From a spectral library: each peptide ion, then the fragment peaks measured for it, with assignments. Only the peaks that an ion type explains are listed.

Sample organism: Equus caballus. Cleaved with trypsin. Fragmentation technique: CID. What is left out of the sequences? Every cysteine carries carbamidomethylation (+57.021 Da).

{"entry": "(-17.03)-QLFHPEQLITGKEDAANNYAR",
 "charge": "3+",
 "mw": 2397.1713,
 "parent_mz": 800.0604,
 "MZ": [70.065,74.059,84.080,86.096,101.072,102.054,110.071,120.080,175.118,186.123,197.125,409.214,468.241,481.255,509.250,545.282,576.274,604.786,637.300,655.305,676.335,708.339,752.886,779.373,794.057,794.388,863.398,894.405,936.455,945.468,976.487,977.489,1014.006,1023.441,1089.566,1190.615,1208.575,1309.608],
 "int": [144,485,233,906,240,132,840,113,376,813,304,117,173,573,999,112,251,221,693,494,272,265,227,375,200,448,395,253,193,584,264,279,174,367,439,143,305,147],
 "ion": ["immonium P","immonium T","immonium K-NH3","immonium L/I","immonium Q","immonium E","immonium H","immonium F","y1","internal GK","a2","y3","internal PEQL","a4","b4","b9(2+)","y10(2+)","y11(2+)","y5","y12(2+)","y18(3+)","y6","b13(2+)","y7","parent-H2O(3+)","parent-NH3(3+)","b7","y8","y17-H2O(2+)","y17(2+)","b8","b8+i","y18(2+)","y9","b9","b10","y11","y12"]}
How sure: 0.99